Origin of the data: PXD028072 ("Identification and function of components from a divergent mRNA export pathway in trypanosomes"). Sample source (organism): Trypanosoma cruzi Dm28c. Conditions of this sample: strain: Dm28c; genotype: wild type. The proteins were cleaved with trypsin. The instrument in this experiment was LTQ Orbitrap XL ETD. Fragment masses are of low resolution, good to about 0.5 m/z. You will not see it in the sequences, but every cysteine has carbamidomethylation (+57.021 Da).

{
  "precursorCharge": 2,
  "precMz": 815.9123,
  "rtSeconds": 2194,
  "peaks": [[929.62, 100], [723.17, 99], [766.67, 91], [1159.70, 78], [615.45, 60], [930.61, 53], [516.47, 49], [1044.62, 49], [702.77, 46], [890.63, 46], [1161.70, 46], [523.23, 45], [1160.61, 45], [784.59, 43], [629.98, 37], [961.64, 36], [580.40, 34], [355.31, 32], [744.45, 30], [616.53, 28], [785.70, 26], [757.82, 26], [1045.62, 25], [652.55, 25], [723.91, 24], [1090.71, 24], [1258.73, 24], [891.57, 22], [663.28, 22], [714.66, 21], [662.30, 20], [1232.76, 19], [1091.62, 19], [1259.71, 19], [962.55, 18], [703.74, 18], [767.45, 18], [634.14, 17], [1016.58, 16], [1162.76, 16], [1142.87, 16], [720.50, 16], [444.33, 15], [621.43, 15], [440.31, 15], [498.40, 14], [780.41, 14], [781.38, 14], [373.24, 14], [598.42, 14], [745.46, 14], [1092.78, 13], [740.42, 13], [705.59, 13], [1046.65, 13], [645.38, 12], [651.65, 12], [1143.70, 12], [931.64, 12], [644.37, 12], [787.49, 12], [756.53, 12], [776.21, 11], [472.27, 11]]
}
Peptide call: VSWVDDKGEVQVNR
Confidence: 99%
Explained intensity: 53%
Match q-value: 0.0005
Neutral mass: 1629.810 Da
Order taken from the database: K7-G8, Q11-R14
Ions assigned:
355.31	b3-H2O
373.24	b3
444.33	a4
472.27	b4
498.40	y4-H2O
516.47	y4
580.40	y10 2+
598.42	y5-NH3
615.45	y5
616.53	y5 M+1
629.98	y11 2+
723.17	y12 2+
744.45	y6
745.46	y6 M+1
766.67	y13 2+
929.62	y8
930.61	y8 M+1
1016.58	b9
1044.62	y9
1045.62	y9 M+1
1159.70	y10
1160.61	y10 M+1
1258.73	y11
1259.71	y11 M+1